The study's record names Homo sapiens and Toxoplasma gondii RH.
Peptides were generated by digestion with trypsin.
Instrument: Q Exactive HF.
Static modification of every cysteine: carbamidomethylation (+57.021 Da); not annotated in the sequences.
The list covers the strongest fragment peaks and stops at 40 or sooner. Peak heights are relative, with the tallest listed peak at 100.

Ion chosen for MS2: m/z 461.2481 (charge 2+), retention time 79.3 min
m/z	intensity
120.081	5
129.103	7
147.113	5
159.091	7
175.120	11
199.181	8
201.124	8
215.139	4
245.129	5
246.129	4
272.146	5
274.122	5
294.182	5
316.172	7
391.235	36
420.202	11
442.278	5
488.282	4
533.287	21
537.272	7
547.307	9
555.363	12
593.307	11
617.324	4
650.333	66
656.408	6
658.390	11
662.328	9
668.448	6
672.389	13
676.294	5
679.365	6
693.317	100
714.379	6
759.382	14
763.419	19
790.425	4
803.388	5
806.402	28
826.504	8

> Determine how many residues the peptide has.
Its length is 9 residues.

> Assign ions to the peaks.
120.081: imm F | 129.103: y1-H2O | 147.113: y1 | 294.182: y2 | 391.235: y3 | 593.307: y5 | 650.333: y6 | 763.419: y7

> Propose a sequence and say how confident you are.
GTLGMAPFK (prob. 0.99)

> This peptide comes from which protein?
Endonuclease IV APN (BN1205_082440, B9QDU2, Toxoplasma gondii), residues 617 to 625.

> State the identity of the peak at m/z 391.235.
For m/z 391.235, the assignment is y3: the last 3 residues (PFK), charge 1+.

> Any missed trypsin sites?
Count: 0.